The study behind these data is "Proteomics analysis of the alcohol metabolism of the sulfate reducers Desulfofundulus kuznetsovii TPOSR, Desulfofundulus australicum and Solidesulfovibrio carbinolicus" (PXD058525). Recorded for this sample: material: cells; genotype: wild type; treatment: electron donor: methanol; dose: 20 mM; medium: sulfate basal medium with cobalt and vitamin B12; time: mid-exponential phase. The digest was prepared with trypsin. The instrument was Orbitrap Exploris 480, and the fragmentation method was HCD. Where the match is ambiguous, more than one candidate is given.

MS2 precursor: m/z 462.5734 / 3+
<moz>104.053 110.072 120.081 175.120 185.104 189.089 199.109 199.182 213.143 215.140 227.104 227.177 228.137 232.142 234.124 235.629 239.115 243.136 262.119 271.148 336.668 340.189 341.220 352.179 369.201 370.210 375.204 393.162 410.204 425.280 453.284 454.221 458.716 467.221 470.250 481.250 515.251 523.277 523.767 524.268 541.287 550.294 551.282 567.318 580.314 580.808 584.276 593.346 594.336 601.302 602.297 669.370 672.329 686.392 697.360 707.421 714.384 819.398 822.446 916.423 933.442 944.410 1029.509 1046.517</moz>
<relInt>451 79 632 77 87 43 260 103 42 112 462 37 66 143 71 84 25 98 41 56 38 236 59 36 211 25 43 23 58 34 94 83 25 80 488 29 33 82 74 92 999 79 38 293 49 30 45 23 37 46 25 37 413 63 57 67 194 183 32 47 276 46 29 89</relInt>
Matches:
1. PEIINFMATHGR (99%)
Modified residues: none
Calculated mass: 1384.6922 Da
Precursor mass error: +4.5 ppm
Backbone bonds with an ion: 10 of 11
Peptide ends: one end was not made by the enzyme
Stretches of unproven order: P1-E2
Peak identities: 104.053 immonium M; 110.072 immonium H; 120.081 immonium F; 175.120 y1; 185.104 y3²⁺; 199.109 a2; 199.182 internal II-CO; 215.140 internal EI-CO; 227.104 b2; 227.177 internal II; 228.137 internal IN; 232.142 y2; 234.124 internal NF-CO; 235.629 y4²⁺; 239.115 internal TH; 243.136 internal EI; 262.119 internal NF; 271.148 y5²⁺; 336.668 y6²⁺; 340.189 b3; 341.220 internal IIN; 352.179 y3-NH3; 369.201 y3; 375.204 internal INF; 393.162 internal NFM; 410.204 y7²⁺; 467.221 y8²⁺; 470.250 y4; 515.251 y9-NH3²⁺; 523.277 y5-H2O; 523.767 y9²⁺; 524.268 y9²⁺+i; 541.287 y5; 550.294 b5-NH3; 567.318 b5; 580.314 y10²⁺; 672.329 y6; 686.392 a6; 697.360 b6-NH3; 714.384 b6; 819.398 y7; 916.423 y8-NH3; 933.442 y8; 1029.509 y9-NH3; 1046.517 y9